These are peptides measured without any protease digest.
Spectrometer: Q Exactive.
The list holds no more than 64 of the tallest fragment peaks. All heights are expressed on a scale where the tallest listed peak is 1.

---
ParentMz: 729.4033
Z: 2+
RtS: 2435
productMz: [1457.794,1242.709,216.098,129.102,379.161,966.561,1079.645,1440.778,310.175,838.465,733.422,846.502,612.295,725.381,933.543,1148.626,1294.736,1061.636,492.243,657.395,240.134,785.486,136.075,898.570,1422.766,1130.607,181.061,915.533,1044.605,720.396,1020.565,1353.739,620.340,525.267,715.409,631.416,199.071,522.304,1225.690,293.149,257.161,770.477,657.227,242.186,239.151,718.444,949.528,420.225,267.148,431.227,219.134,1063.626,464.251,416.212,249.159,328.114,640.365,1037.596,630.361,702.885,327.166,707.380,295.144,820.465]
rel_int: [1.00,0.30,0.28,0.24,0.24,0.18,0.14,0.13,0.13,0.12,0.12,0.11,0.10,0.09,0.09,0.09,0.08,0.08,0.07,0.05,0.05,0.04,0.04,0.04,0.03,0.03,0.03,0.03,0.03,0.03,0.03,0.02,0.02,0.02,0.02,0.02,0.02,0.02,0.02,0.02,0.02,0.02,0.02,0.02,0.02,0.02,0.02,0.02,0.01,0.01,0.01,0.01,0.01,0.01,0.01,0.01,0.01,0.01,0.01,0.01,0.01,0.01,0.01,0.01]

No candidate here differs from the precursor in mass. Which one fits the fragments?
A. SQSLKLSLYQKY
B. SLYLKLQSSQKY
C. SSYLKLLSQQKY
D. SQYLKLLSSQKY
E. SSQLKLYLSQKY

Answer: D
Count of matched b and y ions: 7 for A, 8 for B, 3 for C, 17 for D and 8 for E.

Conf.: very high, 99%
Ion assignments:
- 1457.794: prec
- 1242.709: y10
- 216.098: b2
- 379.161: b3
- 966.561: y8
- 1079.645: y9
- 310.175: y2
- 838.465: y7
- 733.422: b6
- 846.502: b7
- 612.295: y5
- 725.381: y6
- 933.543: b8
- 1148.626: b10
- 1061.636: y9-H2O
- 492.243: b4
- 136.075: immonium Y
- 1130.607: b10-H2O
- 915.533: b8-H2O
- 720.396: prec-H2O(2+)
- 1020.565: b9
- 1353.739: y11-NH3
- 620.340: b5
- 525.267: y4
- 715.409: b6-H2O
- 199.071: b2-NH3
- 1225.690: y10-NH3
- 293.149: y2-NH3
- 257.161: internal-QK
- 242.186: internal-LK
- 949.528: y8-NH3
- 420.225: y3-H2O
- 431.227: internal-SSQK
- 464.251: a4
- 416.212: internal-LSSQ
- 707.380: y6-H2O